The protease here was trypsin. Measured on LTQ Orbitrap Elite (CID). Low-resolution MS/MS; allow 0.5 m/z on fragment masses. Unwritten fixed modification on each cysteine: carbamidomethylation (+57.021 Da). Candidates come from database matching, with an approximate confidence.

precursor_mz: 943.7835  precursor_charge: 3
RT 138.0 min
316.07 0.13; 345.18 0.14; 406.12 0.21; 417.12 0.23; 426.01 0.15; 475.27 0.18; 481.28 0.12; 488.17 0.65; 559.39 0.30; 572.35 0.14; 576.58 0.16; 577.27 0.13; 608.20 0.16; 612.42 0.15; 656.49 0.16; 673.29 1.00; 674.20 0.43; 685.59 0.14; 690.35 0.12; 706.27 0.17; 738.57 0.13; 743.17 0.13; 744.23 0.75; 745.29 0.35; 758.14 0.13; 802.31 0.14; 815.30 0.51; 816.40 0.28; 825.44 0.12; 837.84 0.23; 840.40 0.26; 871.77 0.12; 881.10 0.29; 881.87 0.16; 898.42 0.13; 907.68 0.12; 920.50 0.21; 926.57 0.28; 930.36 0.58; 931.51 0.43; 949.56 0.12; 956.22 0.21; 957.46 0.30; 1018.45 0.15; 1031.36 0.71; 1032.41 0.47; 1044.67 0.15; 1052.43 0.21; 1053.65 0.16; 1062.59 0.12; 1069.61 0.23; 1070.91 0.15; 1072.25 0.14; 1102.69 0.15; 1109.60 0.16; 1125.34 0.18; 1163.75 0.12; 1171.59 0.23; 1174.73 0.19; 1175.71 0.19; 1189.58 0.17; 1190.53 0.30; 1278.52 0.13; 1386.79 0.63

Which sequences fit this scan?
YSTEMMNVISAGLDKSATDAANAAQNR
Confidence: 99%
Alternatives: none in contention

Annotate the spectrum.
417.12 y3+ | 488.17 y4+ | 673.29 y6+ | 674.20 y6+ iso1 | 690.35 b13-H2O++ or y21-H2O+++ | 743.17 b6+ | 744.23 y7+ | 745.29 y7+ iso1 | 802.31 y16++ | 815.30 y8+ | 816.40 y8+ iso1 | 837.84 y17++ | 881.10 y18++ | 930.36 y9+ | 931.51 y9+ iso1 | 956.22 b8+ | 1031.36 y10+ | 1032.41 y10+ iso1 | 1109.60 y22++ | 1171.59 b23++ | 1189.58 y12+

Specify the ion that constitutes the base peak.
The peak at m/z 673.29 is the ion y6+, which here means the last 6 residues (NAAQNR), charge 1+.